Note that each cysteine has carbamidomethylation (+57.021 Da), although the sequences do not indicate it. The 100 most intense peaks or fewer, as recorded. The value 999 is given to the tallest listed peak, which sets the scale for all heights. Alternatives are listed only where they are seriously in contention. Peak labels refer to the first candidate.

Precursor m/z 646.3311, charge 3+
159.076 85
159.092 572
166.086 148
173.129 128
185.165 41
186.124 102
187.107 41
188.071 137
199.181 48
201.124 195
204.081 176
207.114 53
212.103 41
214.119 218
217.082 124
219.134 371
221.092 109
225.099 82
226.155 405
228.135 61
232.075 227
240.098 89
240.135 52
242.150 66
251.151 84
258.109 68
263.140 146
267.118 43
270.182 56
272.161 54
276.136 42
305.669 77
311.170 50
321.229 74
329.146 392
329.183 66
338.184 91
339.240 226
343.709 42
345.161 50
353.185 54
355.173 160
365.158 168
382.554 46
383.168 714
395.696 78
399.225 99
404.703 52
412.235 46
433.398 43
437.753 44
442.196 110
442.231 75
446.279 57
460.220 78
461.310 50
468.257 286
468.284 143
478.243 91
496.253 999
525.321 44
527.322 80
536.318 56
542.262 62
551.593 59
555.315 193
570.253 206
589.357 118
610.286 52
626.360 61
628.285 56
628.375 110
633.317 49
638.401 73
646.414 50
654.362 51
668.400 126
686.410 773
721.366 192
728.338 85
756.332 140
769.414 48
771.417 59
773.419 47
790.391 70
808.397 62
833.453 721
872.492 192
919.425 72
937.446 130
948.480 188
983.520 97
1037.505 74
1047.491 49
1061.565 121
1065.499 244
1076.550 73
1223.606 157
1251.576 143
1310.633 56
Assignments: 159.076 [b2] | 159.092 [W immonium] | 201.124 [y2-H2O] | 217.082 [internal SE] | 219.134 [y2] | 225.099 [internal SH] | 226.155 [internal PK] | 240.098 [internal EQ-H2O] | 251.151 [internal HI] | 258.109 [internal EQ] | 338.184 [internal SHI] | 339.240 [internal PKI] | 343.709 [y6(2+)] | 355.173 [a4] | 365.158 [b4-H2O] | 383.168 [b4] | 395.696 [b8-H2O(2+)] | 404.703 [b8(2+)] | 412.235 [internal WPK] | 442.196 [internal PQSE] | 460.220 [b9-H2O(2+)] | 468.257 [a5] | 468.284 [internal PKIE] | 478.243 [b5-H2O] | 496.253 [b5] | 525.321 [internal WPKI] | 555.315 [internal PKIES] | 570.253 [internal PQSEQ] | 589.357 [y5] | 668.400 [y6-H2O] | 686.410 [y6] | 721.366 [b7] | 756.332 [internal PQSEQW] | 790.391 [b8-H2O] | 808.397 [b8] | 872.492 [y7] | 919.425 [b9-H2O] | 937.446 [b9] | 983.520 [y8-NH3] | 1037.505 [a10] | 1047.491 [b10-H2O] | 1065.499 [b10] | 1251.576 [b11]
Sequence: SASHIPQSEQWPKIESL
Confidence: 99%
Precursor error: +1.3 ppm
Bonds covered: 10 of 16
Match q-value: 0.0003
Neutral mass: 1935.971 Da
Order not fixed by the main ion series: S1-A2, S3-H4, P6-Q7, K13-E15, S16-L17

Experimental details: Sample species: Caenorhabditis elegans. Experimental condition: strain: syp-4::ha(ie29); gfp::cosa-1(meIs8); genotype: HA-tagged SYP-4, GFP-tagged COSA-1; material: meiotic nuclei from germline; time: young adult (48 hours after L1); medium: peptone-enriched nematode growth medium with E. coli OP50; treatment: bait: anti-HA antibody (SYP-4::HA); extract: anti-HA immunoprecipitation, in-gel digestion. Cleavage enzyme: chymotrypsin.